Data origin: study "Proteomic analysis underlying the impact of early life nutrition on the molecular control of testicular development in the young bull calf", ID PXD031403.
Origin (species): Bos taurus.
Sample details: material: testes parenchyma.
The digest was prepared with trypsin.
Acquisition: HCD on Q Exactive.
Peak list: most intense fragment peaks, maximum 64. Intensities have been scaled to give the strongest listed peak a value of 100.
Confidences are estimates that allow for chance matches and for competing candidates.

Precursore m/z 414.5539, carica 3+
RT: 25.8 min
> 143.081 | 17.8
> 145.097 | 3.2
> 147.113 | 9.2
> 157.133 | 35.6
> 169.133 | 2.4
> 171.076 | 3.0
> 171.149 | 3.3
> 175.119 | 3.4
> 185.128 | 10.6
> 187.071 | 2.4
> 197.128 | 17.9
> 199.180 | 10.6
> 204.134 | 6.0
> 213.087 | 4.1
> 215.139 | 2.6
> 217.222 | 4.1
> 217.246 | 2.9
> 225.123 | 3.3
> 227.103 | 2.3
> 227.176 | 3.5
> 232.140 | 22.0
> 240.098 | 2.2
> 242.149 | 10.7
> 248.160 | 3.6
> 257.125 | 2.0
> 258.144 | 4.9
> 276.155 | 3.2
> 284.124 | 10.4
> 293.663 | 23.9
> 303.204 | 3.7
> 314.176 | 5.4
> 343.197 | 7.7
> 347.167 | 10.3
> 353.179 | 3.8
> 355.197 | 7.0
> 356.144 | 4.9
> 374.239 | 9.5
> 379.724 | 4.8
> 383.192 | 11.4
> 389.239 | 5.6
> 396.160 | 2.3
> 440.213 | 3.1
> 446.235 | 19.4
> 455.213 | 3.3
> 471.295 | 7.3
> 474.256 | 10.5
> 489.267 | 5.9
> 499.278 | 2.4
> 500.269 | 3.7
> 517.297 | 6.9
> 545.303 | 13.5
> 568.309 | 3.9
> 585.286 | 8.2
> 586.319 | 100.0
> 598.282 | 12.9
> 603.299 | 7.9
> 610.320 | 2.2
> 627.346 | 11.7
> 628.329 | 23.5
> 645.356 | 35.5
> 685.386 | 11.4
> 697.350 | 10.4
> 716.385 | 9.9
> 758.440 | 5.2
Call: GGKPEEVVVDGR
Reliability: confident, 99%
Mods: none
Formula: C52H88N16O19
Theoretical neutral mass: 1240.6412 Da
Mass error: -1.0 ppm
Matched intensity: 17%
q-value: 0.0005
Protein match: Collagen alpha-1(XIV) chain (COL14A1, E1BA17)
Location: 400-411
Neutral mass: 1240.640 Da
Order not fixed by the main ion series: G1-E6
Ions assigned:
175.119 → y(1)
232.140 → y(2)
347.167 → y(3)
446.235 → y(4)
545.303 → y(5)
598.282 → b(6)
697.350 → b(7)
627.346 → y(6)-NH3
314.176 → y(6)-NH3^2